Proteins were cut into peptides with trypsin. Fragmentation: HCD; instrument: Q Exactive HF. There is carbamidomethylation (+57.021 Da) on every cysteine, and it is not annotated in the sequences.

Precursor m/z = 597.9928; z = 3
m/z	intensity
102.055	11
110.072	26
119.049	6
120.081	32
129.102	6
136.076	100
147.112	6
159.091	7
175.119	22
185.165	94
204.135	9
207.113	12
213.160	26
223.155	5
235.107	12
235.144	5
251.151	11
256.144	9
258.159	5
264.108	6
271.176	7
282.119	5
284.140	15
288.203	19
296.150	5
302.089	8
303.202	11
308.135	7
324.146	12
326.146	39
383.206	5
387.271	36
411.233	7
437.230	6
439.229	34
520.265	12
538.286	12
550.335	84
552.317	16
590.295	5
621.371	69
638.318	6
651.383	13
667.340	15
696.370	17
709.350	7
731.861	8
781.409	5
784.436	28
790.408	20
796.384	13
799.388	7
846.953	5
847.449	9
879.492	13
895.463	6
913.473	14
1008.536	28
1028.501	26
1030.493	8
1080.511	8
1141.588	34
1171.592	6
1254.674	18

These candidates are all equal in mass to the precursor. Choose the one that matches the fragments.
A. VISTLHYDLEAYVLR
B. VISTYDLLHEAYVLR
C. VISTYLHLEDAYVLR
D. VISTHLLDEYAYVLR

Candidate D, VISTHLLDEYAYVLR.

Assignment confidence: 99%
What each peak is: imm(Y) 136.076 | a2 185.165 | y4 550.335 | y5 621.371 | internal STH 326.146 | y3 387.271 | internal ISTH 439.229 | y9 1141.588 | b9 1008.536 | y6 784.436 | y8 1028.501 | imm(H) 110.072 | b2 213.160 | y1 175.119 | y13 2+ 790.408 | y2 288.203 | y10 1254.674 | y11 2+ 696.370 | y7 913.473 | b6 651.383 | b8 879.492 | internal YA-CO 207.113 | internal YA 235.107 | internal HL 251.151 | imm(E) 102.055 | y14 2+ isotope 847.449 | internal STH-H2O 308.135 | y2-NH3 271.176 | y7-H2O 895.463 | b10 1171.592 | y13-H2O 2+ 781.409 | internal HL-CO 223.155 | y14 2+ 846.953
Probably mixed in: HWITFNEPWVFSHAGYDVGK (4+), giving y1 147.112 | y2 204.135 | y3 303.202 | b2 324.146 | b3 437.230 | y6 638.318 | y7 709.350 | b6 799.388 | y10 1080.511